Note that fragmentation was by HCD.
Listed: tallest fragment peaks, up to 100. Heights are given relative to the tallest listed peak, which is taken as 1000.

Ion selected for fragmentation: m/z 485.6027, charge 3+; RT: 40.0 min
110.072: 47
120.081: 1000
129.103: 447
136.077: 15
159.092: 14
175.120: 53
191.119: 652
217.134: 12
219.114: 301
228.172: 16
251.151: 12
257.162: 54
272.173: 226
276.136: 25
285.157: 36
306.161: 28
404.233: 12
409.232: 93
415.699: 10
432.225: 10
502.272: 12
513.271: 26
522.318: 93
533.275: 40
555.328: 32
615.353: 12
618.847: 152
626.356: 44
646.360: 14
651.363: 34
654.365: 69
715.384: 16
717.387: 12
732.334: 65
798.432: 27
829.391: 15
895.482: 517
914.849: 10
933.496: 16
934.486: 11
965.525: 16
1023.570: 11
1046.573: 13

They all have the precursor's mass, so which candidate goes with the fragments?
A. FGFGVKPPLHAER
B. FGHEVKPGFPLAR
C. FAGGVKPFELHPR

C.

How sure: very high
Peak labels: [(110.072, "immonium H"), (120.081, "immonium F"), (175.120, "y1"), (191.119, "a2"), (219.114, "b2"), (228.172, "int(VK)"), (251.151, "int(LH)"), (272.173, "y2"), (276.136, "b3"), (285.157, "int(AGGV)"), (404.233, "a5"), (409.232, "y3"), (432.225, "b5"), (502.272, "int(KPFE)"), (522.318, "y4"), (618.847, "y11++"), (651.363, "y5"), (654.365, "y12++"), (798.432, "y6"), (895.482, "y7"), (933.496, "b9"), (1023.570, "y8"), (1046.573, "b10")]